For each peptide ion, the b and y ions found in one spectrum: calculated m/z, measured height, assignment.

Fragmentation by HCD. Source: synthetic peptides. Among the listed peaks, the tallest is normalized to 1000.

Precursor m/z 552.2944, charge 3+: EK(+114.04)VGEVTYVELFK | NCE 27
<peaks>
798.440/1000 [y6]
635.376/860 [y5]
899.487/710 [y7]
756.389/390 [b6]
657.320/380 [b5]
536.308/360 [y4]
857.436/200 [b7]
450.247/170 [y7^2]
399.723/140 [y6^2]
294.181/110 [y2]
407.265/110 [y3]
372.188/80 [b2]
429.222/80 [b7^2]
471.256/80 [b3]
147.113/60 [y1]
1020.500/50 [b8]
318.192/40 [y5^2]
378.698/40 [b6^2]
998.556/40 [y8]
528.278/30 [b4]
329.164/20 [b5^2]
499.781/20 [y8^2]
</peaks>

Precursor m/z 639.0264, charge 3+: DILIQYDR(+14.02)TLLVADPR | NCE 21
<peaks>
730.896/1000 [y12^2]
787.438/740 [y13^2]
843.981/700 [y14^2]
342.202/570 [b3]
670.388/530 [y6]
557.304/450 [y5]
666.867/390 [y11^2]
229.118/380 [b2]
272.172/380 [y2]
623.346/320 [b10^2]
458.236/300 [y4]
455.286/270 [b4]
566.803/260 [b9^2]
679.888/240 [b11^2]
1132.600/120 [b9]
1245.684/120 [b10]
729.422/110 [b12^2]
585.336/100 [y10^2]
335.698/70 [y6^2]
387.199/60 [y3]
583.345/50 [b5]
746.408/40 [b6]
764.940/40 [b13^2]
1358.768/40 [b11]
279.156/20 [y5^2]
527.822/20 [y9^2]
900.523/20 [y15^2]
516.280/10 [b8^2]
</peaks>

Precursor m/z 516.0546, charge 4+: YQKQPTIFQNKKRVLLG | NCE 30
<peaks>
757.464/1000 [y13^2]
601.872/973 [y10^2]
658.414/946 [y11^2]
505.312/406 [y13^3]
548.283/351 [b4]
590.696/351 [y15^3]
292.129/324 [b2]
708.938/324 [y12^2]
859.467/189 [b7]
373.695/162 [b6^2]
685.472/108 [y6]
189.123/81 [y2]
420.224/81 [b3]
528.338/81 [y9^2]
633.383/81 [y16^3]
746.383/81 [b6]
557.377/54 [y5]
927.610/54 [y8]
274.645/27 [b4^2]
323.171/27 [b5^2]
430.237/27 [b7^2]
</peaks>

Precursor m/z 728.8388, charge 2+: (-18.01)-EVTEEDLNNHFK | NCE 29
<peaks>
887.437/1000 [y7]
312.155/950 [b3]
1016.480/850 [y8]
623.789/580 [y10^2]
659.326/570 [y5]
772.410/520 [y6]
294.181/510 [y2]
147.113/410 [y1]
441.198/350 [b4]
431.240/300 [y3]
1145.522/300 [y9]
573.265/290 [y9^2]
545.283/270 [y4]
508.743/240 [y8^2]
570.241/190 [b5]
685.268/170 [b6]
211.108/160 [b2]
1163.496/110 [b10]
1246.570/80 [y10]
1310.565/80 [b11]
1026.438/70 [b9]
</peaks>

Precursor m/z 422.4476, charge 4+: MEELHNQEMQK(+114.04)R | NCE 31
<peaks>
545.315/1000 [y3]
175.119/670 [y1]
417.257/640 [y2]
676.356/640 [y4]
261.090/550 [b2]
592.783/330 [y8^2]
933.457/270 [y6]
441.692/230 [b7^2]
1011.420/190 [b8]
506.214/170 [b8^2]
882.377/140 [b7]
390.133/130 [b3]
805.398/130 [y5]
476.233/120 [y10^3]
649.325/110 [y9^2]
377.663/80 [b6^2]
467.232/70 [y6^2]
1047.500/70 [y7]
338.682/60 [y4^2]
</peaks>

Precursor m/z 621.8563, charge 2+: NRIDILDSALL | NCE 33
<peaks>
998.527/1000 [b9]
840.457/330 [b7]
245.186/290 [y2]
612.346/290 [b5]
927.489/240 [b8]
725.430/150 [b6]
1111.611/120 [b10]
499.262/90 [b4]
363.219/80 [b6^2]
464.248/70 [b8^2]
132.102/60 [y1]
420.732/60 [b7^2]
271.151/20 [b2]
</peaks>